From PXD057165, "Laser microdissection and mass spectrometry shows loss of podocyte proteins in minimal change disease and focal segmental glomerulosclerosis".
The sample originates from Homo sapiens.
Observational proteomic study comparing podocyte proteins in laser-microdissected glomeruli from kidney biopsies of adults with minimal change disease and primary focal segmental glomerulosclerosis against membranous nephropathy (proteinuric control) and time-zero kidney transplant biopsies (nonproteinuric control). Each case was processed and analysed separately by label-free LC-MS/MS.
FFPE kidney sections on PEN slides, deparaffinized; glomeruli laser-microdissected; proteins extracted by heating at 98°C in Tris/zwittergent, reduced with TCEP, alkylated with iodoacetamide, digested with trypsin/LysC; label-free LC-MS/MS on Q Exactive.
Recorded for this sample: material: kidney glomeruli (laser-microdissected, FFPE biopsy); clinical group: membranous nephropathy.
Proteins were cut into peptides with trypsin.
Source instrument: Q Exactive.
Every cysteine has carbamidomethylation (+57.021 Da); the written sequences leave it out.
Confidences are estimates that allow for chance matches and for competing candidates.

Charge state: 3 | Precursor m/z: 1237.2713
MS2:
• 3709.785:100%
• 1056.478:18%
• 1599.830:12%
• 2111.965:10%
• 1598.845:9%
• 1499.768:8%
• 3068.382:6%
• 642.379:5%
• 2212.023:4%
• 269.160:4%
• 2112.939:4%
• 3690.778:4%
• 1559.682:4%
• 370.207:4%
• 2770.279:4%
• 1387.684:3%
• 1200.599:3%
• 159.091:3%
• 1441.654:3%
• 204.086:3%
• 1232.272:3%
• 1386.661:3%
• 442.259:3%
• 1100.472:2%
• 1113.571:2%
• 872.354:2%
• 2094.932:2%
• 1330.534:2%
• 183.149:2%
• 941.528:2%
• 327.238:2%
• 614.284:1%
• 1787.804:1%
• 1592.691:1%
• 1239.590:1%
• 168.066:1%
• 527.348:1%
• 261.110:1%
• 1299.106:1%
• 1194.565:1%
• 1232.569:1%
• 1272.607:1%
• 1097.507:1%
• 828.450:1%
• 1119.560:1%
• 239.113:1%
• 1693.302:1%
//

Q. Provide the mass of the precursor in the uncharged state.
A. From (m/z − 1.00728) × 3 we get 3708.792 Da.

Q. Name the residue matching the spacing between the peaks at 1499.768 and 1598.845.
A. Peak-to-peak difference 99.077; matches valine (V), residue mass 99.068.

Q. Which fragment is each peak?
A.
269.160,y(2) +HL
370.207,y(3) +T
614.284,y(5) +ED
872.354,y(7) +EE
1100.472,y(9) +LD
1330.534,y(11) +DD
1559.682,y(13) +TK
2111.965,y(18)
1056.478,y(18)++
1299.106,y(22)++
3068.382,y(27)
1194.565,y(32)+++
327.238,b(3) +KVV
527.348,b(5) +SL
642.379,b(6) +N(+0.98)
828.450,b(8) +GE
941.528,b(9) +L
1113.571,b(11) +GD
1200.599,b(12) +S
1499.768,b(14) +WI
1598.845,b(15) +V
2094.932,y(18)-NH3
1097.507,y(19)-NH3++
3709.785,p
159.091,imm. W

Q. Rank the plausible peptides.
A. KVVSLN(+0.98)GELGDSWIVPLDNLTKDDLDEEEDTHL (near certain)